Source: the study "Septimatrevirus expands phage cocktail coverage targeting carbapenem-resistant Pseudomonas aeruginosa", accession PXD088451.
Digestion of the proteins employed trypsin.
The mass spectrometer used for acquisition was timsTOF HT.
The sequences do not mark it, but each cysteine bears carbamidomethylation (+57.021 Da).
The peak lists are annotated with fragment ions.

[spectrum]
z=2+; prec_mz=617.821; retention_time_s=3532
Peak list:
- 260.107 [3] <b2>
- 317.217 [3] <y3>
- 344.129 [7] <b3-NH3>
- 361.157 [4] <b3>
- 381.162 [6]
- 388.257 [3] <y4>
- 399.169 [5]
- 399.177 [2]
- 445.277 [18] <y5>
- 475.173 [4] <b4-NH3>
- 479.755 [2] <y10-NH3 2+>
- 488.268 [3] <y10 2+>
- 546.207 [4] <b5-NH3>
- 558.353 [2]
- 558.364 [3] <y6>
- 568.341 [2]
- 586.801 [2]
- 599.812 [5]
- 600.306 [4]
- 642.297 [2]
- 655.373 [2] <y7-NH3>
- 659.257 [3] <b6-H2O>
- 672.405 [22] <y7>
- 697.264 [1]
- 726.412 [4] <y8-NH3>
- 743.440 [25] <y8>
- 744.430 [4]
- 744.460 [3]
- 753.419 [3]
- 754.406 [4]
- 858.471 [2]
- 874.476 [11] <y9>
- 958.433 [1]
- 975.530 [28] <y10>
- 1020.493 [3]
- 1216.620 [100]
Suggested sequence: QMTMANIGAGLK
Assignment confidence: high
Share of listed intensity explained: 50%; Neutral mass: 1233.627 Da; Peptide ends: one end was not made by the enzyme; Stretches of unproven order: Q1-M2, G10-K12